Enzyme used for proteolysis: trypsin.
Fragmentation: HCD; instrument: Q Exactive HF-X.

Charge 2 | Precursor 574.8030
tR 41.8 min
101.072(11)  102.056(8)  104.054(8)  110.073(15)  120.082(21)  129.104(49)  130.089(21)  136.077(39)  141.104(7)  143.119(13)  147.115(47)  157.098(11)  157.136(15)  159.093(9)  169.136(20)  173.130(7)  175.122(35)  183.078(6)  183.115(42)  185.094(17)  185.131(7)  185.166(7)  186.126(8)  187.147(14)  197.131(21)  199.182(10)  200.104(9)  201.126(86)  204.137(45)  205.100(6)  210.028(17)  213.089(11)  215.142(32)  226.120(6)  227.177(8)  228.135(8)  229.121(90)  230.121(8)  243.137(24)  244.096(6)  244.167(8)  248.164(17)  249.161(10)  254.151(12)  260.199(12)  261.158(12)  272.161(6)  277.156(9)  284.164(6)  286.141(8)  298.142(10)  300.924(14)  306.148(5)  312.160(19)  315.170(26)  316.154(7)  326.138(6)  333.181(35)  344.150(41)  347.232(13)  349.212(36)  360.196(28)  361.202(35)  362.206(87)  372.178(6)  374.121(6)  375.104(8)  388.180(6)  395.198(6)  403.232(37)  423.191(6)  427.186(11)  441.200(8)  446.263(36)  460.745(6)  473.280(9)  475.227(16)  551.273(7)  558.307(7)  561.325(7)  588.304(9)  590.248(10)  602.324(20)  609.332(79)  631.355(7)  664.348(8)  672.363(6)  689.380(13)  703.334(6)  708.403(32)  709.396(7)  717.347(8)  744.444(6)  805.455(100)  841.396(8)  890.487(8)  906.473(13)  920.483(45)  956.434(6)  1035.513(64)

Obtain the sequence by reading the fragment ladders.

Precursor m/z = 574.8030, charge = 2+, neutral mass = 1147.591 Da.

Start at 19.018 (water plus a proton) and follow the y series from the C-terminus:
y1 147.115: +128.097 = K
y2 204.137: +57.022 = G
y3 333.181: +129.044 = E
y4 446.263: +113.082 = L/I
y5 609.332: +163.069 = Y
y6 708.403: +99.071 = V
y7 805.455: +97.052 = P
y8 920.483: +115.028 = D
y9 1035.513: +115.030 = D
Mass difference, last y ion to MH+: 113.09 = L/I

Start at 1.007 (a proton) and follow the b series from the N-terminus:
b2 229.121: +228.114 = a gap (could be D + L/I, or E + V, in either order)
b3 344.150: +115.029 = D
b4 441.200: +97.050 = P
b6 703.334: +262.134 = a gap (could be V + Y, in either order)

Answer: the peptide is LDDPVYIEGK, with calculated mass 1147.576 Da. Note that the steps do not separate L from I.

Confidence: confident, 99%
Assigned peaks:
y7	805.455
b2	229.121
a2	201.126
y5	609.332
y9	1035.513
y1-H2O	129.104
y1	147.115
y2	204.137
y8	920.483
b3	344.150
Imm-Y	136.077
y7^2+	403.232
y4	446.263
y3	333.181
int IE-CO	215.142
y6	708.403
int PVY	360.196
y3-H2O	315.170
int IE	243.137
y1-NH3	130.089
int PV	197.131
int PV-CO	169.136
int PVYIE	602.324
int DPV	312.160
int DP-CO	185.094
int DPVY	475.227
int DP	213.089
int DDPV	427.186
int YI-CO	249.161
int YI	277.156
int PVYI	473.280
Imm-E	102.056
y2-H2O	186.126
b4	441.200
a3	316.154
b3-H2O	326.138
b6	703.334
y8^2+	460.745
b4-H2O	423.191